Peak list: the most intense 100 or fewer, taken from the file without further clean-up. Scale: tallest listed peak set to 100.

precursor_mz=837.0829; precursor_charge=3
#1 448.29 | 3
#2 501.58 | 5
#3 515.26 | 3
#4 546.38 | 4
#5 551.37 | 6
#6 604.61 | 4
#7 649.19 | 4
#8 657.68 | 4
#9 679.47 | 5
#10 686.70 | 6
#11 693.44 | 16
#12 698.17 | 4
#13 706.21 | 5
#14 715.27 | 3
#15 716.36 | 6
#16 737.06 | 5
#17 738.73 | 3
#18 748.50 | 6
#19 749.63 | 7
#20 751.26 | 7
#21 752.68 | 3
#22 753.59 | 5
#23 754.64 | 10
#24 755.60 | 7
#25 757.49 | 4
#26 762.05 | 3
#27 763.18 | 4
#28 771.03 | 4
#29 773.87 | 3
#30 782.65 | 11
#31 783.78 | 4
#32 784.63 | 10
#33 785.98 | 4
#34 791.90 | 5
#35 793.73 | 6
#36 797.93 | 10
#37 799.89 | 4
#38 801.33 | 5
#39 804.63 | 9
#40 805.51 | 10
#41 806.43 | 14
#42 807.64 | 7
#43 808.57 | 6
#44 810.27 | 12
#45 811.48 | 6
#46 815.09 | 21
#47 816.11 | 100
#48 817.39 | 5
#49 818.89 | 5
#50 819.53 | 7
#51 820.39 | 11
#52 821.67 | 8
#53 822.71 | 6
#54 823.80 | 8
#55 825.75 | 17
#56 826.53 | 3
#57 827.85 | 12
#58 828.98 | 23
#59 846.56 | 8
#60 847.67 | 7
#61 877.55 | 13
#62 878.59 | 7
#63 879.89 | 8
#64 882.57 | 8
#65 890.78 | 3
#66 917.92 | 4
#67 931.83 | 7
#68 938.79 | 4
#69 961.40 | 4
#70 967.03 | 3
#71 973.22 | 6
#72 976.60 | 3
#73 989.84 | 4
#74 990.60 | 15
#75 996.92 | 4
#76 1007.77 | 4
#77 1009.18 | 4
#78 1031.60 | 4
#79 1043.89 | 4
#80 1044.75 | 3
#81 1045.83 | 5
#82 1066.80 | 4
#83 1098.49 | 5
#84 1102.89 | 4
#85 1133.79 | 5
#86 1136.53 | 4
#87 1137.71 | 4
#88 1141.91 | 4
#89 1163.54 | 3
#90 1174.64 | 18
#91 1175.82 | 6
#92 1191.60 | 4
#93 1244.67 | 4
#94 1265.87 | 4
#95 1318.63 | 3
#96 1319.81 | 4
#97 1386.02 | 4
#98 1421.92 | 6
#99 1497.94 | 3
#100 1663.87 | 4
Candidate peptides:
- KGESVM[Oxidation]VVPTLSEEEAKQC[Carbamidomethyl]FPK | very high
Matched intensity: 20%
Species: Mus musculus
Measured neutral mass: 2508.227 Da
Explained peaks:
y4 551.37
y5 679.47
b15²⁺ 816.11
b8 846.56
y8-NH3 990.60
y9 1136.53
b12 1244.67
y14 1663.87

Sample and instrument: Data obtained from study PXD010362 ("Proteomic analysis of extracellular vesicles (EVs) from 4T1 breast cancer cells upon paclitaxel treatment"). The origin of the sample is Mus musculus. Experimental condition: strain: 4T1; material: extracellular vesicles; treatment: paclitaxel; time: 72 h; medium: EV-depleted medium with 5% FBS. Measured on LTQ Orbitrap Elite. The fragment scans are low resolution (about ±0.5 m/z).